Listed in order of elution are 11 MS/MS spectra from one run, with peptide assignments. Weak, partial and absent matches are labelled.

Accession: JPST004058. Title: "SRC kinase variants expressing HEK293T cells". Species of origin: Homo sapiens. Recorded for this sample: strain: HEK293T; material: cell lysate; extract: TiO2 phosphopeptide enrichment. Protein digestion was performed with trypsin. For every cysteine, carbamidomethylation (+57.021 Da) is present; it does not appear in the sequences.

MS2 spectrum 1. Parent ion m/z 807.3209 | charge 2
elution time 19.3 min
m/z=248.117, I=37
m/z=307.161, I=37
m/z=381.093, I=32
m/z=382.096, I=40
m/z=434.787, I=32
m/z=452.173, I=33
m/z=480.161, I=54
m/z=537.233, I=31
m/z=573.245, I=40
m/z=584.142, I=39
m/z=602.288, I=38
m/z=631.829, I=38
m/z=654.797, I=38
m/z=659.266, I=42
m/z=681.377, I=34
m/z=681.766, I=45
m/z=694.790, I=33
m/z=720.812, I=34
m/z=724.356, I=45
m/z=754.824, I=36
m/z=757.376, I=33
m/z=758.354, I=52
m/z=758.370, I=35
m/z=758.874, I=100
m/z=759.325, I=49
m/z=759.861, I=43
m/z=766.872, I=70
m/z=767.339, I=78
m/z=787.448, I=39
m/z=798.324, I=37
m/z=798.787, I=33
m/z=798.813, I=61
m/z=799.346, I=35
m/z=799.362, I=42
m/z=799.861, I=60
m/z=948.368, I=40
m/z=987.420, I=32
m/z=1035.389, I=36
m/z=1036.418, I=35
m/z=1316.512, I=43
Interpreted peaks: 948.37 [y8], 1035.39 [y9], 381.09 [b2], 480.16 [b3], 452.17 [a3], 798.32 [p-H2O^2], 798.81 [p-NH3^2]
Peptide matches:
1) Y(+79.97)HVVSGADDY(+79.97)TVK, medium
2) Y(+79.97)HVVS(+79.97)GADDYTVK, very low
Too few site-determining ions to place the modification firmly.

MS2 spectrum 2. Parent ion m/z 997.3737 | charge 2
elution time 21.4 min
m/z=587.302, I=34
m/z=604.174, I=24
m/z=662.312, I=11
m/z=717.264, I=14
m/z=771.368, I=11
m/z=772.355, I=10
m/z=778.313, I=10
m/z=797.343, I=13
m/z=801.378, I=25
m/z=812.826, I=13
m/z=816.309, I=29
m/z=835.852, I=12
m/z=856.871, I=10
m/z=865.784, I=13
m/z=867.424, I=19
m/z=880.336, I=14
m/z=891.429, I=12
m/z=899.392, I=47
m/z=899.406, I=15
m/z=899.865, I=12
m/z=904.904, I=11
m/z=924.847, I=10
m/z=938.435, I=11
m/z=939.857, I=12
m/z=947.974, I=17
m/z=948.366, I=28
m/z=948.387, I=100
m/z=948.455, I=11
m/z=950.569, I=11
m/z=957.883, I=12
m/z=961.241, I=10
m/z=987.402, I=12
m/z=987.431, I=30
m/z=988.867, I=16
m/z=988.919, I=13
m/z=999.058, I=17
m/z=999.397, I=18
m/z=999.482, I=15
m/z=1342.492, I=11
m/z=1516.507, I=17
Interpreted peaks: 587.30 [y5], 865.78 [b16-H2O^2], 948.39 [p-H3PO4^2], 988.87 [p-NH3^2]
Peptide matches:
1) GSGGS(+79.97)S(+79.97)GDELREDDEPVK, very low
2) GS(+79.97)GGS(+79.97)SGDELREDDEPVK, very low
3) GS(+79.97)GGSS(+79.97)GDELREDDEPVK, very low
Too few site-determining ions to place the modification firmly.

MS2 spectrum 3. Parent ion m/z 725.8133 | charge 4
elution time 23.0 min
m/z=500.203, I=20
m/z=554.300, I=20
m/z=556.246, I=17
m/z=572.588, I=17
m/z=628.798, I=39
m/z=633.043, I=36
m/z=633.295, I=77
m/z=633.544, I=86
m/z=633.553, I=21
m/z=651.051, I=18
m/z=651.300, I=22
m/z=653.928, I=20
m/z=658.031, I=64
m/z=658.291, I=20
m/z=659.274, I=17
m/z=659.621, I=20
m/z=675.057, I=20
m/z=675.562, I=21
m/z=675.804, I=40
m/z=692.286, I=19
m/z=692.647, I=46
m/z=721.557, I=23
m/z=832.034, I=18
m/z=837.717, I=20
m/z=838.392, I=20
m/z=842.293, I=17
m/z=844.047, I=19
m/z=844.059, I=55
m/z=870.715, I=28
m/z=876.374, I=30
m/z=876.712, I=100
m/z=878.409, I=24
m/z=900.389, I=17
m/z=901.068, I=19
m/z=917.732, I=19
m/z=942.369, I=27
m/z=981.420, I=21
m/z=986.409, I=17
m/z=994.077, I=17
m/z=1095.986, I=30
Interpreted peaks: 692.29 [y18^3], 876.37 [y23^3], 500.20 [b5], 721.56 [p-NH3^4]
Peptide matches:
1) DSAPELNVS(+79.97)SSETEEDKEEAKPDGEK, very low
2) DSAPELNVSS(+79.97)SETEEDKEEAKPDGEK, very low
3) DSAPELNVSSS(+79.97)ETEEDKEEAKPDGEK, very low
4) DS(+79.97)APELNVSSSETEEDKEEAKPDGEK, very low
Too few site-determining ions to place the modification firmly.

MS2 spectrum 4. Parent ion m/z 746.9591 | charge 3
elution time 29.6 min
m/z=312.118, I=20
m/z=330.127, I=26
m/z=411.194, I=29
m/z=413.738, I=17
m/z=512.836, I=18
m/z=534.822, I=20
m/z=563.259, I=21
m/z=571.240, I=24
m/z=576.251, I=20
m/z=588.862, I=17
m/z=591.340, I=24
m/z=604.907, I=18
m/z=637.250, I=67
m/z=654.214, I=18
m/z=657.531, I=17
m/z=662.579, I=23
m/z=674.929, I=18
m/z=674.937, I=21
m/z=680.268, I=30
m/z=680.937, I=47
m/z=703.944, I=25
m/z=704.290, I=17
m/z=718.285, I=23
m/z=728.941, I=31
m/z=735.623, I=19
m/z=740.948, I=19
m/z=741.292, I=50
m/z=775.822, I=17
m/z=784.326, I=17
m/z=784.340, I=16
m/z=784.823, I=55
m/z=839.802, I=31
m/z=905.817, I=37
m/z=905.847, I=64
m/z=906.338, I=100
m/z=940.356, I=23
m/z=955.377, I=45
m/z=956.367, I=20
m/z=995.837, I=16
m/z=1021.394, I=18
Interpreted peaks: 563.26 [y4], 784.33 [y13^2], 905.85 [y14^2], 955.38 [y15^2], 637.25 [y15^3], 680.27 [y16^3], 703.94 [y17^3], 330.13 [b3], 312.12 [b3-H2O], 654.21 [b5-H2O], 741.29 [p-NH3^3]
Peptide matches:
1) EAEVY(+79.97)DSSQSHESFSDWR, low

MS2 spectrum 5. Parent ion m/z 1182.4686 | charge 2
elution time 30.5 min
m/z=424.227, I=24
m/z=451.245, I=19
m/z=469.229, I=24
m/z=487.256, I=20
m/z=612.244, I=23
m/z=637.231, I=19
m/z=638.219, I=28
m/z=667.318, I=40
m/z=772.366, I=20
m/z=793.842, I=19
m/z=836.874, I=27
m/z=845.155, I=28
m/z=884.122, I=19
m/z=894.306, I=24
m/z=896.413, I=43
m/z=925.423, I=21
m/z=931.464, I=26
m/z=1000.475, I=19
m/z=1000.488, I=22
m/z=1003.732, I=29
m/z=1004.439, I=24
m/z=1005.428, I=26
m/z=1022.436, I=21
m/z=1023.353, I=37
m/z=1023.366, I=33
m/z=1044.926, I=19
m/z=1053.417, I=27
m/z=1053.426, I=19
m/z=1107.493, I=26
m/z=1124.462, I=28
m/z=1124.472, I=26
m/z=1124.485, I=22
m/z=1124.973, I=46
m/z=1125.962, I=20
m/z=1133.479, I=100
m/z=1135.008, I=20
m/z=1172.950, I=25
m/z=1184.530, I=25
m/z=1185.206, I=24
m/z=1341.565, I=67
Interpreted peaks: 896.41 [y8], 1341.57 [y12], 1053.43 [y18^2], 469.23 [b4], 894.31 [b7], 1023.35 [b8], 1004.44 [y18-H3PO4^2], 1044.93 [y18-NH3^2], 1022.44 [b9-H3PO4], 1133.48 [p-H3PO4^2]
Peptide matches:
1) EEPLS(+79.97)EEEPCTSTAIAS(+79.97)PEK, fairly high

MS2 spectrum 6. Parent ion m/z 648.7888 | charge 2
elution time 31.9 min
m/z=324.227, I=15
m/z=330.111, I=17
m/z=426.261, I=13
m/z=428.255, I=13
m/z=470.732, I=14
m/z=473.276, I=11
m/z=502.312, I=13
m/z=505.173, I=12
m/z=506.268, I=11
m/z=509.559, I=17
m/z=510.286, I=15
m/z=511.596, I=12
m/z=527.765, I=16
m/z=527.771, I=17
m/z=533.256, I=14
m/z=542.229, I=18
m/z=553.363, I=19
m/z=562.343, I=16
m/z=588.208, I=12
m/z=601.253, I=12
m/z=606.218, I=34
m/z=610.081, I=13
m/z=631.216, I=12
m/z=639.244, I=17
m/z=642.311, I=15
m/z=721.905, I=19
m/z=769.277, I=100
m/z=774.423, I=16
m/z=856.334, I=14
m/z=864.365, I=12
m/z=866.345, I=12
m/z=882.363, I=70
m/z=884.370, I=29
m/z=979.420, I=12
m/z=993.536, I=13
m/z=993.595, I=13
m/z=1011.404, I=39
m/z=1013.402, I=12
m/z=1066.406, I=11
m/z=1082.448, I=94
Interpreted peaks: 505.17 [y3], 606.22 [y4], 769.28 [y5], 882.36 [y6], 1011.40 [y7], 1082.45 [y8], 588.21 [y4-H2O], 864.37 [y6-H2O], 510.29 [b5-H2O]
Peptide matches:
1) TLAELYTY(+79.97)DK, high
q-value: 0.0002

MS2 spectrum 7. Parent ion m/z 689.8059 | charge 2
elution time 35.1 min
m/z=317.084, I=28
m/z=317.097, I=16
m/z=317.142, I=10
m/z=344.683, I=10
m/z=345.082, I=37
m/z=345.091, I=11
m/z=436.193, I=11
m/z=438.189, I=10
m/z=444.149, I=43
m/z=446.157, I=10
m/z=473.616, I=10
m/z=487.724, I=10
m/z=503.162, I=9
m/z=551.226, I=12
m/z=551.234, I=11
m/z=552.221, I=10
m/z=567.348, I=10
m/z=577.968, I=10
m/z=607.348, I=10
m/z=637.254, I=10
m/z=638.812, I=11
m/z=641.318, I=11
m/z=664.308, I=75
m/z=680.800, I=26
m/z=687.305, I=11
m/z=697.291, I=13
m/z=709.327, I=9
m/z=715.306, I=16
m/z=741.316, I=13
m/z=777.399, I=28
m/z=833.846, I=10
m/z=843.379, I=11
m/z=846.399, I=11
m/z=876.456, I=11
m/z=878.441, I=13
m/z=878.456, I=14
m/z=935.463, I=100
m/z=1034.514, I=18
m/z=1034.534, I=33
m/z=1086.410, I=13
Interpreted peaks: 436.19 [y3], 551.23 [y4], 664.31 [y5], 777.40 [y6], 878.44 [y7], 935.46 [y8], 1034.53 [y9], 345.08 [b2], 444.15 [b3], 715.31 [b6], 697.29 [b6-H2O], 317.08 [a2], 680.80 [p-H2O^2]
Peptide matches:
1) TY(+79.97)VGTLLDCTR, high

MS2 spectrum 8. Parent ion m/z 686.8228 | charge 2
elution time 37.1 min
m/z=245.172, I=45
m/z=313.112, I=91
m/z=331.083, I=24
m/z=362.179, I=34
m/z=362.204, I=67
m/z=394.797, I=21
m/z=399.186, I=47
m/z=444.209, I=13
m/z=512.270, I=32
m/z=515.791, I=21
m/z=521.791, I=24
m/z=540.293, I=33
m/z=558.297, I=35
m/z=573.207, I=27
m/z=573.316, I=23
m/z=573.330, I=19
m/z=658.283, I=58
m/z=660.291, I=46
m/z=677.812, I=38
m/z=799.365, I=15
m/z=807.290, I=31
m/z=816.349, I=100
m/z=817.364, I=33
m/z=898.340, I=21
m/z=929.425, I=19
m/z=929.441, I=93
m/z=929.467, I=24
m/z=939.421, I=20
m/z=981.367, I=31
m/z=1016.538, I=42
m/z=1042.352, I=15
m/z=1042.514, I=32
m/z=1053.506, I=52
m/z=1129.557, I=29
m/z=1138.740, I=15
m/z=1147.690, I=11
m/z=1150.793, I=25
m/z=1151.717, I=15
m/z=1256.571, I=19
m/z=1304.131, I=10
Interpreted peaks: 573.33 [y5], 816.35 [y6], 929.44 [y7], 1042.51 [y8], 1129.56 [y9], 444.21 [b4], 313.11 [b3-H2O], 677.81 [p-H2O^2]
Peptide matches:
1) ENSLLY(+79.97)SEIPK, high
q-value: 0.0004

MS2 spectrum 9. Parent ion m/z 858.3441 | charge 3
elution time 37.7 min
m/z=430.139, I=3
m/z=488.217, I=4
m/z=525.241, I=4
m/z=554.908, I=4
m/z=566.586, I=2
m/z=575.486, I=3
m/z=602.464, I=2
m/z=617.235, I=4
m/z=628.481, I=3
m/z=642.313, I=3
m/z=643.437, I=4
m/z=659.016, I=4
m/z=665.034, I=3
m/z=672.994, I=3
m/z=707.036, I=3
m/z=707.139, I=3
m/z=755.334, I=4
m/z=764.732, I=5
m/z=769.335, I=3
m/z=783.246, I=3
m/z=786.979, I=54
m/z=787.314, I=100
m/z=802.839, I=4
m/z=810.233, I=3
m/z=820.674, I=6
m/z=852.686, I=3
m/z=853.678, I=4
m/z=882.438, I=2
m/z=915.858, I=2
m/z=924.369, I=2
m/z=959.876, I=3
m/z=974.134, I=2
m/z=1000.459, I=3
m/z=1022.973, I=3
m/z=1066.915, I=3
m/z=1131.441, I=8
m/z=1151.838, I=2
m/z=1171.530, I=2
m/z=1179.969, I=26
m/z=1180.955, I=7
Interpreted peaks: 924.37 [y15^2], 959.88 [y16^2], 1066.92 [y18^2], 1131.44 [y19^2], 1179.97 [y20^2], 786.98 [y20^3], 852.69 [p-NH3^3], 787.31 [y20^3 M+1]
Peptide matches:
1) DVPEDVAQEMVESGY(+79.97)VCEGDHK, low
2) DVPEDVAQEMVES(+79.97)GYVCEGDHK, very low
Too few site-determining ions to place the modification firmly.

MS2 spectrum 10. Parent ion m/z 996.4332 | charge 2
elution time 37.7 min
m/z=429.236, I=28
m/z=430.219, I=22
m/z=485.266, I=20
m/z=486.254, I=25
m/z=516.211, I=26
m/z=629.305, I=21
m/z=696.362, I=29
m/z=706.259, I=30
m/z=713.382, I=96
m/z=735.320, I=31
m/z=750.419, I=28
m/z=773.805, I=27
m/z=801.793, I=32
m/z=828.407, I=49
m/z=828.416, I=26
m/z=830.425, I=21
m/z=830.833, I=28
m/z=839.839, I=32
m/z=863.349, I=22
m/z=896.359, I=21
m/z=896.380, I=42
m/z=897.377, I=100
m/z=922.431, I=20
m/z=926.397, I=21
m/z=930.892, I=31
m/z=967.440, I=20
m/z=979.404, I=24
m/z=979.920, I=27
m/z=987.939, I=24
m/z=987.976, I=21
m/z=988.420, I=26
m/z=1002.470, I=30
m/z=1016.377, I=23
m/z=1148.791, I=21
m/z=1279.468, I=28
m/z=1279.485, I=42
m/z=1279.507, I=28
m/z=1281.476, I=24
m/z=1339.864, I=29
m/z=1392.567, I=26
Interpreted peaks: 1279.49 [y10], 1392.57 [y11], 839.84 [y14^2], 896.38 [y15^2], 429.24 [b4], 486.25 [b5], 713.38 [b7], 828.41 [b8], 1002.47 [b10], 773.81 [y13-NH3^2], 830.83 [y14-H2O^2], 696.36 [b7-NH3], 987.94 [p-NH3^2]
Peptide matches:
1) SLLDGNIDSSQY(+79.97)EDSLR, medium
2) SLLDGNIDSSQYEDS(+79.97)LR, very low
Too few site-determining ions to place the modification firmly.

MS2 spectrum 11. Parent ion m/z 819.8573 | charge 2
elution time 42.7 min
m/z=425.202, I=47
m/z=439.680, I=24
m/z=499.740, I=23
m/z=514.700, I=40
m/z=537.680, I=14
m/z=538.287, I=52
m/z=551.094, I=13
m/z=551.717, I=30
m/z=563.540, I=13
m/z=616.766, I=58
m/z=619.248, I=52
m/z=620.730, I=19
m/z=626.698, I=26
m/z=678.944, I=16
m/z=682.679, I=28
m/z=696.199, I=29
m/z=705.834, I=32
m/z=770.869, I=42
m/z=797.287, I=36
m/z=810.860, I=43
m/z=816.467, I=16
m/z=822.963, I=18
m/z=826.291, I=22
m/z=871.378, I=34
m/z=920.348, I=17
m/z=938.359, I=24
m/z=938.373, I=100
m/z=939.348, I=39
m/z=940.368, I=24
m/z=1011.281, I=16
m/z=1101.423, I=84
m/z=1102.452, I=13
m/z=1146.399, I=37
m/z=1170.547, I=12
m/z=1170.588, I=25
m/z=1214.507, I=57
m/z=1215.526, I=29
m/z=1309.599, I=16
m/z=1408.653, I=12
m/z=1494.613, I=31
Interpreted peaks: 425.20 [y3], 538.29 [y4], 1170.55 [y8], 1408.65 [y10], 938.36 [b7], 1101.42 [b8], 1214.51 [b9], 920.35 [b7-H2O], 770.87 [p-H3PO4^2], 810.86 [p-H2O^2]
Peptide matches:
1) DDTHY(+79.97)LLYIYDK, fairly high
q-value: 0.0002